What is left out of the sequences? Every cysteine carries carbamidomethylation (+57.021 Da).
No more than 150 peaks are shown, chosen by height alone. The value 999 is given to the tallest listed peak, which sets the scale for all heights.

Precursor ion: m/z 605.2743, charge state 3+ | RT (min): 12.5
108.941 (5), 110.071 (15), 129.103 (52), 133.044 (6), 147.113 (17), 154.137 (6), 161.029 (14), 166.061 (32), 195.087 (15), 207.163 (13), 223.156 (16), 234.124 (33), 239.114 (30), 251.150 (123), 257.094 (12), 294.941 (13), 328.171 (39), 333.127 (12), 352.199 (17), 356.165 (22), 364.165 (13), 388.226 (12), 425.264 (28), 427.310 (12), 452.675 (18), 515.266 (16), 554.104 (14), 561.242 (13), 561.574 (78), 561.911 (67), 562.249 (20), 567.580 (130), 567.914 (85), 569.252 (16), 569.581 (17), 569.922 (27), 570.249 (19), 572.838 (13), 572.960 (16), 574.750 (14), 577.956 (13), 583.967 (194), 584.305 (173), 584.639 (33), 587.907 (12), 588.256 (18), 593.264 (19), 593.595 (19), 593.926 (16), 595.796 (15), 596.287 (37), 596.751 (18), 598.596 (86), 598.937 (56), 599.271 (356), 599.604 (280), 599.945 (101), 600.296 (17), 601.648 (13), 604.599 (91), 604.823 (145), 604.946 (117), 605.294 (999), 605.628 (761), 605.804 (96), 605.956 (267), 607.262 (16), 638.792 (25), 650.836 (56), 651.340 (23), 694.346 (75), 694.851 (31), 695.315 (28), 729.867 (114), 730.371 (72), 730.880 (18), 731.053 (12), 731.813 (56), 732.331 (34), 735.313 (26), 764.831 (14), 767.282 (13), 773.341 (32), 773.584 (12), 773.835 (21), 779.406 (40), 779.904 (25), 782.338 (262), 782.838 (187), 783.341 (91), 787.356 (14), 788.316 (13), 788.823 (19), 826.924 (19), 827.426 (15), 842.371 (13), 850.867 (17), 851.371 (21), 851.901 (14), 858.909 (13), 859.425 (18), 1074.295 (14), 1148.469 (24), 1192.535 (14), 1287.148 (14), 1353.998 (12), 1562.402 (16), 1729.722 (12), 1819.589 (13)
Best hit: IHTGEKPFHCNECGK (99%)
Modifications: only the fixed ones | Chemical formula: C76H116N24O24S2 | Theoretical neutral mass: 1812.8036 Da | Precursor mass error: -1.4 ppm | Explained intensity: 29% | Neutral mass: 1812.801 Da
Peak annotations: [(147.113, "y(1)"), (364.165, "y(3)"), (607.262, "y(5)"), (767.282, "y(6)"), (452.675, "y(7)²⁺"), (1148.469, "y(9)"), (638.792, "y(10)²⁺"), (731.813, "y(12)²⁺"), (782.338, "y(13)²⁺"), (850.867, "y(14)²⁺"), (567.580, "y(14)³⁺"), (251.150, "b(2)"), (352.199, "b(3)"), (129.103, "y(1)-H2O"), (773.341, "y(13)-H2O²⁺"), (515.266, "b(9)-H2O²⁺"), (223.156, "a(2)"), (599.271, "p-H2O³⁺"), (110.071, "imm. H"), (133.044, "imm. C(cam)"), (567.914, "y(14)³⁺ iso1"), (599.604, "p-H2O³⁺ iso1"), (773.835, "y(13)-H2O²⁺ iso1"), (782.838, "y(13)²⁺ iso1"), (783.341, "y(13)²⁺ iso2"), (851.371, "y(14)²⁺ iso1")]

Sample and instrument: Sample conditions: run type: standard. The peptide ions were fragmented by HCD. Material: synthetic peptides.